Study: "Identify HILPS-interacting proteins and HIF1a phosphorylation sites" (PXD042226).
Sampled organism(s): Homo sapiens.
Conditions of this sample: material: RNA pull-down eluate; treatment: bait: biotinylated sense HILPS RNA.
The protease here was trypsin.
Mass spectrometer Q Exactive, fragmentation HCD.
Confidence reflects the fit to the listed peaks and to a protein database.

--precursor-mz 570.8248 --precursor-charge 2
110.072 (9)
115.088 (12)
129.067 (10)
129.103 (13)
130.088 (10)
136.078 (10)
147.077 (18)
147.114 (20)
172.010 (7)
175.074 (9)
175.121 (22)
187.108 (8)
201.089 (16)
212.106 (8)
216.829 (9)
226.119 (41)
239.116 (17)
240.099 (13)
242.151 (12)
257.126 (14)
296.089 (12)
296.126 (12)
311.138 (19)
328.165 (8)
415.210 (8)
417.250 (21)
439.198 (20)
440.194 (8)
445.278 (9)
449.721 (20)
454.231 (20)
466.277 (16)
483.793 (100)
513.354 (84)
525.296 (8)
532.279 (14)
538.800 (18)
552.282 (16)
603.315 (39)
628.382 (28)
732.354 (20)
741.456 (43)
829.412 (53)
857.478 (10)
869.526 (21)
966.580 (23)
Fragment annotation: 147.11 = y1; 513.35 = y4; 628.38 = y5; 869.53 = y7; 966.58 = y8; 483.79 = y8++; 175.07 = b2; 129.10 = y1-H2O; 130.09 = y1-NH3; 147.08 = a2; 454.23 = internal-PQLD
Candidate: SSPQLDPLRK (near certain, 99%)
Mods: none
Chemical formula: C49H85N15O16
Theoretical neutral mass: 1139.6299 Da
Precursor mass error: +4.5 ppm
Bond coverage: 5 of 9
Protein: Protein LSM14 homolog A (LSM14A, Q8ND56)
Position in protein: 182-191
Residues the ladder does not order: Q4-L5, P7-R9